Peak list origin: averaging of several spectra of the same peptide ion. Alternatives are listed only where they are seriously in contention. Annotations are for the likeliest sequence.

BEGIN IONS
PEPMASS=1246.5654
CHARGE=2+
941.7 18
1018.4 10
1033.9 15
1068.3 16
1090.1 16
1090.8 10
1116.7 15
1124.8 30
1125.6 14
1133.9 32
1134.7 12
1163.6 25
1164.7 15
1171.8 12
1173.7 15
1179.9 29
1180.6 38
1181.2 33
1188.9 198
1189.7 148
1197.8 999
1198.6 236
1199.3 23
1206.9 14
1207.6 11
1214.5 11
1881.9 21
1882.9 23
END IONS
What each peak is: 1124.8 [b20-H3PO4++], 1163.6 [b11-H3PO4], 1164.7 [b11-H3PO4 isotope], 1197.8 [p-H3PO4++], 1881.9 [y16], 1882.9 [y16 isotope]
Proposed sequence: SKIS(+79.97)DHGLNNDNVEQNIC(+57.02)NLK - strong, 85%; S(+79.97)KISDHGLNNDNVEQNIC(+57.02)NLK - very weak, 5%
The site of the modification is ambiguous.
PTMs: phosphorylation on S4 and carbamidomethylation on C18; Calculated mass: 2491.1163 Da; Share of listed intensity explained: 55%; Backbone bonds with an ion: 1 of 20; Residues the ladder does not order: S1-D5, H6-K21

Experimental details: Sampled organism(s): Plasmodium falciparum. Fragmentation was carried out by CID. Fragments were measured at unit resolution, so match them within 0.5 m/z.